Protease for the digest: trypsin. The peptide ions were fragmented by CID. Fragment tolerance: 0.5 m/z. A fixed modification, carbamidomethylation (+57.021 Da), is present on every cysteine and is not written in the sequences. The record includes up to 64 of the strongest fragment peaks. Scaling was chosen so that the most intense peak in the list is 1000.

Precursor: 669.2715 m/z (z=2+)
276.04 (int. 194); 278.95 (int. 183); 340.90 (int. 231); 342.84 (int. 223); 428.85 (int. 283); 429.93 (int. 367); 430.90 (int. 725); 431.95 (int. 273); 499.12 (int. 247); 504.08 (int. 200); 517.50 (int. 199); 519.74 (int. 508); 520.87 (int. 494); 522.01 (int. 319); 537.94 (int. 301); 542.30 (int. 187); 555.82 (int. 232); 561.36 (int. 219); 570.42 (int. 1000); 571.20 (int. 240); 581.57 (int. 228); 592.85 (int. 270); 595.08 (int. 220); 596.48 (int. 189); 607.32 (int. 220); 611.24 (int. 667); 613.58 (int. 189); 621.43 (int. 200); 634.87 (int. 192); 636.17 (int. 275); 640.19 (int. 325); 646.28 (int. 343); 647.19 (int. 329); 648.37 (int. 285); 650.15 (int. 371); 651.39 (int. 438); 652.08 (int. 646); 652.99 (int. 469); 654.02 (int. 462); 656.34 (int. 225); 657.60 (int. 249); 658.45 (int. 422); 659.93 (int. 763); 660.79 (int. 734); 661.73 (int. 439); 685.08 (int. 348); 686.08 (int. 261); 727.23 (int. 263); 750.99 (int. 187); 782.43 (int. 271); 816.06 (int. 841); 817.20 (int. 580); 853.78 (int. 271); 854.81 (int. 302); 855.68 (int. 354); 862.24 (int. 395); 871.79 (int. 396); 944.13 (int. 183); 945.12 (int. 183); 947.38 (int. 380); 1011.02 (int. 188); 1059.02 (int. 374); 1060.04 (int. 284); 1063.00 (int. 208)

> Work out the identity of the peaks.
y2 at 276.04, y4 at 537.94, y5 at 685.08, y6 at 816.06, y8 at 944.13, y9 at 1059.02, b2 at 278.95, b5-H2O at 504.08, b6-H2O at 634.87, precursor-H2O 2+ at 659.93, y9 isotope at 1060.04

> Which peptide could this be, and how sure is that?
YDDGAMFFDEK, 0.99

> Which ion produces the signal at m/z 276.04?
The annotation at m/z 276.04 is y2, which stands for the last 2 residues (EK), charge 1+.

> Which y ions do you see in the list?
y2, y4, y5, y6, y8 and y9.

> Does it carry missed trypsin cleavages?
No missed cleavages.